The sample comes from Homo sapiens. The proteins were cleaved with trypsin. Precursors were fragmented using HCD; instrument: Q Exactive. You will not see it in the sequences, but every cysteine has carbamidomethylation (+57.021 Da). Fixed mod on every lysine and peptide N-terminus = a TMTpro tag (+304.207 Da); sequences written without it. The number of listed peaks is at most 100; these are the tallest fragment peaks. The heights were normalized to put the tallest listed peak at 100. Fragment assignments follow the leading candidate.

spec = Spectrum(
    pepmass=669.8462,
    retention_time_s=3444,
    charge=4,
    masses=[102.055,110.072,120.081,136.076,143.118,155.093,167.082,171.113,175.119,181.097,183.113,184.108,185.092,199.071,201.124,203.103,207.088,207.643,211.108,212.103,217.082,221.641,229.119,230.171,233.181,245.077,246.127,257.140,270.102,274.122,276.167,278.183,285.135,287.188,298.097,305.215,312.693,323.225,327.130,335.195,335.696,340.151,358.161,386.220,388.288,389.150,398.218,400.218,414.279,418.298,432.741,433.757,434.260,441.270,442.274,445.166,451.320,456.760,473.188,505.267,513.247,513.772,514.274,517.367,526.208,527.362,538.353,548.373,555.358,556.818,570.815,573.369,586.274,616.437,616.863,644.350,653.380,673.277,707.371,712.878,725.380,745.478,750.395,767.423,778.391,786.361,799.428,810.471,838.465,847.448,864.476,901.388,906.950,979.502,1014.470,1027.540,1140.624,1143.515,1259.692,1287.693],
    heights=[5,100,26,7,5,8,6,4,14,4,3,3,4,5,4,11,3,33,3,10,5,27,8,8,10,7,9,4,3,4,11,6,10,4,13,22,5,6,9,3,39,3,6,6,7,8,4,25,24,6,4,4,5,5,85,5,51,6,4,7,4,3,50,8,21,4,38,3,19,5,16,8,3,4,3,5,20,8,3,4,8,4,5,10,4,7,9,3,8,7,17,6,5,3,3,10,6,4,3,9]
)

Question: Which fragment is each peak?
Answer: y1 +K = 451.320; y2 +S = 538.353; y3 +D = 653.380; y4 +N = 767.423; y5 +P = 864.476; y5++ = 432.741; y6 +D = 979.502; b1 +H = 442.274; b1++ = 221.641; b2 +L = 555.358; b2++ = 278.183; b3++ +N(deam) = 335.696; b4 +E = 799.428; b4++ = 400.218; b5++ +I = 456.760; b6 +D = 1027.540; b6++ = 514.274; b7 +L = 1140.624; b7++ = 570.815; b8 +F = 1287.693; b8++ = 644.350; b9++ +H = 712.878; b12++ +CID = 906.950; y4-NH3 = 750.395; y5-NH3 = 847.448; b6-H2O++ = 505.267; a1 = 414.279; a2 = 527.362; a8 = 1259.692; internal PN-CO = 184.108; internal LN(deam)-CO = 201.124; internal PN = 212.103; internal N(deam)E-CO = 217.082; internal LN(deam) = 229.119; internal N(deam)E = 245.077; internal CI-CO = 246.127; internal FH-CO = 257.140; internal HC-CO = 270.102; internal CI = 274.122; internal FH = 285.135; internal HC = 298.097; internal DPN = 327.130; internal LN(deam)E-H2O = 340.151; internal LN(deam)E = 358.161; internal CID = 389.150; internal LFH = 398.218; internal FHC = 445.166; internal N(deam)EID = 473.188; internal DLFH = 513.247; internal HCID = 526.208; imm. E = 102.055; imm. H = 110.072; imm. F = 120.081; tag ion = 305.215

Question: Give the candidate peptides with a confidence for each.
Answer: HLN(deam)EIDLFHCIDPNDSK, 99%

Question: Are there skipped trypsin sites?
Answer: Zero missed sites.